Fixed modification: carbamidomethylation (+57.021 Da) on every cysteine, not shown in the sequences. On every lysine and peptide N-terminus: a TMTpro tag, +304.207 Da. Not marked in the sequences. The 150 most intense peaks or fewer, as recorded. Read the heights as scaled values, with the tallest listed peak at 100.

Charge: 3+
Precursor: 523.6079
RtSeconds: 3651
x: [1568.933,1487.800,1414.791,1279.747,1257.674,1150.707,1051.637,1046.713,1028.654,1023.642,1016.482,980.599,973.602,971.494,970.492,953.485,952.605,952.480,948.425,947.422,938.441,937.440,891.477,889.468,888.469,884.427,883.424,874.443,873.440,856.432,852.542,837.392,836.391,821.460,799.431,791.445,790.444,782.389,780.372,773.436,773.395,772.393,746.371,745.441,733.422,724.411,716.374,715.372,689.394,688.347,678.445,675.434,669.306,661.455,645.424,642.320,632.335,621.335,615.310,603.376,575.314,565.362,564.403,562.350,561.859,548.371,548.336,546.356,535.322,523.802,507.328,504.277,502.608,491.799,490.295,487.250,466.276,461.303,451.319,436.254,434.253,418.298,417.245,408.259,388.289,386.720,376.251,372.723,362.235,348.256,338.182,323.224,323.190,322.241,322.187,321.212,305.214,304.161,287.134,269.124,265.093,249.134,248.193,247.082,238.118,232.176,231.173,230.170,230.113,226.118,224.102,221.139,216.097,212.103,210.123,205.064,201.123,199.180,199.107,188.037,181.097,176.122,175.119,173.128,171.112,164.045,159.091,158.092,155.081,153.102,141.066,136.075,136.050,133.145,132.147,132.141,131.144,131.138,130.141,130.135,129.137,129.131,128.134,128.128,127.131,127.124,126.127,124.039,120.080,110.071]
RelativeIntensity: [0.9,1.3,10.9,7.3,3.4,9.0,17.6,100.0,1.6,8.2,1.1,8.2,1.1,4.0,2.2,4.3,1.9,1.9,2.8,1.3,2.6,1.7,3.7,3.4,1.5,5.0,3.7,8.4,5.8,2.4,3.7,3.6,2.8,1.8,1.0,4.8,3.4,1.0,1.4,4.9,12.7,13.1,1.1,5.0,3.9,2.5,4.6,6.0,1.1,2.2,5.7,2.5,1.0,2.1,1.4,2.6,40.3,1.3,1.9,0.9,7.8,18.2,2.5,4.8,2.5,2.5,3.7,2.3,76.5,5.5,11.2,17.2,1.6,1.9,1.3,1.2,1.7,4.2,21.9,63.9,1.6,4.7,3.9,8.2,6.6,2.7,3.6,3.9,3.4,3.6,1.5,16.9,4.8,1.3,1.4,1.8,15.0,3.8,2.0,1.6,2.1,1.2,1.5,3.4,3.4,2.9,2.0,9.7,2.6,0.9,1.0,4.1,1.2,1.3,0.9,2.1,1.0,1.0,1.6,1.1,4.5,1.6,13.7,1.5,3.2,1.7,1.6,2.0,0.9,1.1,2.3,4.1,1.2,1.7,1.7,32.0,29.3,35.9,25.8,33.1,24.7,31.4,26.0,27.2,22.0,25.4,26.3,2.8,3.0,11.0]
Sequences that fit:
1. MVPTGM(+15.99)GASLER (99%)
PTMs: oxidation on M6; Mass error: -0.3 ppm; Matched intensity: 58%; Organism: Mus musculus; Order not shown by the fragments: none
Annotated peaks:
126.127 tag reporter
127.124 tag reporter
127.131 tag reporter
128.128 tag reporter
128.134 tag reporter
129.131 tag reporter
129.137 tag reporter
130.135 tag reporter
130.141 tag reporter
131.138 tag reporter
131.144 tag reporter
132.141 tag reporter
132.147 tag reporter
133.145 tag reporter
158.092 y1-NH3+
175.119 y1+
176.122 y1+ isotope
216.097 int GAS
287.134 y2-NH3+
304.161 y2+
305.214 cleaved tag
408.259 a1+
417.245 y3+
436.254 b1+
487.250 y4-NH3+
504.277 y4+
507.328 a2+
535.322 b2+
575.314 y5+
615.310 y6-NH3+
632.335 y6+
715.372 y7-CH4SO+
716.374 y7-CH4SO+ isotope
733.422 b4+
772.393 y8-CH4SO+
773.395 y8-CH4SO+ isotope
790.444 b5+
836.391 y8+
873.440 y9-CH4SO+
937.440 y9+
970.492 y10-CH4SO+
1016.482 y10-H2O+

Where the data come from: Sample source (organism): Mus musculus. Sample conditions: material: chondrocytes; extract: total protein (unenriched); fraction: 03. Digestion protease: trypsin. Acquired on Orbitrap Fusion Lumos.